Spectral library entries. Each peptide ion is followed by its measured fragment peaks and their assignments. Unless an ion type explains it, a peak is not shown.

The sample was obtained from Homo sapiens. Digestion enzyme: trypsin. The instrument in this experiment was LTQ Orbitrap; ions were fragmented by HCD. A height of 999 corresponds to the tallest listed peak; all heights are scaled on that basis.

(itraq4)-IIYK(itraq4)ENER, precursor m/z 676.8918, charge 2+
1095.5920 [171] "y7"
982.5101 [200] "y6"
819.4443 [267] "y5"
668.8792 [485] "prec-NH3^2+ 13C"
668.3771 [471] "prec-NH3^2+"
667.8832 [197] "prec-H2O^2+"
548.2982 [301] "y7^2+"
547.2474 [367] "y4"
491.7563 [505] "y6^2+"
418.2040 [760] "y3"
401.1776 [178] "y3-NH3"
258.1928 [199] "b1"
175.1187 [486] "y1"
158.0919 [239] "y1-NH3"
145.1088 [999] "intact tag"
Confidence in the match: firm

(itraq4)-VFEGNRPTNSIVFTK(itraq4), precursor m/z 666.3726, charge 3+
877.4716 [81] "y14^2+"
804.4375 [218] "y13^2+ 13C"
803.9401 [122] "y13^2+"
739.9176 [336] "y12^2+ 13C"
739.4158 [201] "y12^2+"
730.3958 [163] "b12^2+ 13C"
729.8959 [99] "b12^2+"
680.8626 [143] "b11^2+ 13C"
680.3606 [104] "b11^2+"
671.8574 [140] "b11-H2O^2+ 13C"
671.3558 [105] "b11-H2O^2+"
660.7021 [253] "prec-NH3^3+"
638.3995 [491] "y4"
624.3179 [258] "b10^2+ 13C"
623.8176 [239] "b10^2+"
614.8118 [105] "b10-H2O^2+"
539.3309 [734] "y3"
520.2863 [147] "b3"
424.2306 [99] "b6^2+"
392.2626 [908] "y2"
291.2148 [999] "y1"
244.1783 [105] "b1"
145.1082 [403] "intact tag"
120.0806 [434] "F immonium"
Confidence in the match: firm

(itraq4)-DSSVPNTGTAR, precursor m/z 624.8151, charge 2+
989.5014 [45] "y10"
815.4352 [38] "y8"
716.3678 [999] "y7"
699.3421 [60] "y7-NH3"
619.3156 [44] "y6"
615.8106 [73] "prec-H2O^2+"
533.2670 [95] "b4"
515.2565 [395] "b4-H2O"
505.2722 [267] "y5"
487.2619 [101] "y5-H2O"
434.1987 [172] "b3"
416.1883 [485] "b3-H2O"
406.2045 [104] "a3"
404.2239 [48] "y4"
347.1667 [73] "b2"
260.1351 [183] "b1"
175.1187 [34] "y1"
145.1084 [70] "intact tag"
Confidence in the match: firm

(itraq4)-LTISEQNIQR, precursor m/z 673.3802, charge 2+
1088.5747 [285] "y9"
874.4380 [692] "y7"
787.4055 [441] "y6"
688.4017 [208] "b5"
664.8730 [816] "prec-NH3^2+"
664.3765 [780] "prec-H2O^2+"
658.3636 [812] "y5"
541.3440 [267] "b4-H2O"
530.3048 [343] "y4"
513.2776 [166] "y4-NH3"
472.3240 [368] "b3"
454.3151 [336] "b3-H2O"
444.3291 [447] "a3"
416.2596 [237] "y3"
359.2409 [370] "b2"
341.2299 [531] "b2-H2O"
258.1930 [277] "b1"
230.1977 [185] "a1"
175.1189 [351] "y1"
158.0926 [246] "y1-NH3"
145.1090 [999] "intact tag"
Confidence in the match: firm

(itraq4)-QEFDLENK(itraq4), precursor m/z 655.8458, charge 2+
664.3082 [510] "b4"
647.3884 [471] "y4"
647.3339 [433] "prec-NH3^2+"
534.3036 [204] "y3"
405.2597 [999] "y2"
402.2131 [192] "b2"
388.2322 [517] "y2-NH3"
291.2162 [922] "y1"
Confidence in the match: firm